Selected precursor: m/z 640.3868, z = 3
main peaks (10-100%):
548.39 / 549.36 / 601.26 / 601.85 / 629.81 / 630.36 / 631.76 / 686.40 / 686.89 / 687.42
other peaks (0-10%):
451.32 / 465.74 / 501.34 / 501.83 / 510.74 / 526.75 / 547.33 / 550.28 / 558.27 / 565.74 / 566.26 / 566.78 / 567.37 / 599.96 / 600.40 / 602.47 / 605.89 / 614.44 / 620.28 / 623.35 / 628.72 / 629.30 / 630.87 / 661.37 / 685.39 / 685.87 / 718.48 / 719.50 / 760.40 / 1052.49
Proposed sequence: [+304.2071]-EAIAAVAAEAGLPK[+304.2071]
Confidence: 90%
Modifications: a TMTpro tag on the N-terminus and a TMTpro tag on K14
Formula: C74[13C]14H149N17[15N]4O25
Theoretical neutral mass: 1918.1385 Da
Share of listed intensity explained: 57%
Protein: Ribosomal RNA small subunit methyltransferase I (rsmI, A0A291Q9S1)
Residues: 260-273
Order taken from the database: E1-A5, V6-A7
Peak identities: 451.32 (y1), 465.74 (b7 2+), 501.34 (b8 2+), 548.39 (y2), 549.36 (y2 isotope), 566.26 (b9 2+), 600.40 (b3-H2O), 601.26 (b10 2+), 629.81 (b11 2+), 686.89 (b12 2+), 718.48 (y4), 719.50 (y4 isotope), 760.40 (b5)

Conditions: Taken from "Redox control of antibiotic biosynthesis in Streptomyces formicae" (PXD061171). This sample is of Streptomyces formicae origin. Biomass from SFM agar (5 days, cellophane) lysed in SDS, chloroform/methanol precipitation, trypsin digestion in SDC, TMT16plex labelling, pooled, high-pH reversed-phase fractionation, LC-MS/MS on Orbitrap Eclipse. The sample: material: whole-cell biomass; medium: SFM agar; time: 5 days growth. Protein digestion was performed with trypsin. How were the spectra acquired? On Orbitrap Eclipse, using CID. Fragment m/z values are accurate only to about 0.5.